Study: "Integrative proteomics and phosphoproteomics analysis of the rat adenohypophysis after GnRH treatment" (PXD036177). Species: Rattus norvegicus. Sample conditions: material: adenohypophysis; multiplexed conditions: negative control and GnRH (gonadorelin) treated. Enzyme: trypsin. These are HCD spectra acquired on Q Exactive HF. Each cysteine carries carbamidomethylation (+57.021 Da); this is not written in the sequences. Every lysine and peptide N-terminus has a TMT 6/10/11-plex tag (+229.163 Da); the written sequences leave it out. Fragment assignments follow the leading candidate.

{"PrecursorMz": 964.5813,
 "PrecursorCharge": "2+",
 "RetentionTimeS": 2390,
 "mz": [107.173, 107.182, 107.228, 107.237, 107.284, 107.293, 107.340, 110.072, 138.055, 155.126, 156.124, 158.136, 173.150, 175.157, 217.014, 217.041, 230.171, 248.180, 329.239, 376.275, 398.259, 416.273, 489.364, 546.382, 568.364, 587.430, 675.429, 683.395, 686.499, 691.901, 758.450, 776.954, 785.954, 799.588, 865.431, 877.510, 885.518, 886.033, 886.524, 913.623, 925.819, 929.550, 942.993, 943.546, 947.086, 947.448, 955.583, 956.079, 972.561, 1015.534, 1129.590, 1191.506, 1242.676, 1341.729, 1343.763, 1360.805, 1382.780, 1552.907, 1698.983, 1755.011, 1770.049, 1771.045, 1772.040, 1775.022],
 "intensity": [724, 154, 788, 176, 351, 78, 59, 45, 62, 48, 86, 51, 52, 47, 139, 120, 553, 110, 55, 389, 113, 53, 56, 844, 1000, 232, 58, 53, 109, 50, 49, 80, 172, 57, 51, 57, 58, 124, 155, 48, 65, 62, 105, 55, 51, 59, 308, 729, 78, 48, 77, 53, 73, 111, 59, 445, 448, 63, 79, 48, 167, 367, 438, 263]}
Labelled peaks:
- y1 +K, 376.28
- y2 +L, 489.36
- y3 +G, 546.38
- y4 +D[Cation:Na], 683.40
- y7 +AFN, 1015.53
- y8 +N, 1129.59
- y9 +I, 1242.68
- y10 +V, 1341.73
- b1 +K, 587.43
- b2 +V, 686.50
- b3 +I, 799.59
- b4 +N, 913.62
- b8, 1382.78
- b8(2+), 691.90
- b10 +GL, 1552.91
- b10(2+), 776.95
- p-H2O(2+), 955.58
- p-NH3(2+), 956.08
- intact tag, 230.17
Candidates:
  KVINAFNDGLK, carrying a sodium ion in place of a proton (+21.982 Da) at an undetermined site: 90%
Measured neutral mass: 1927.148 Da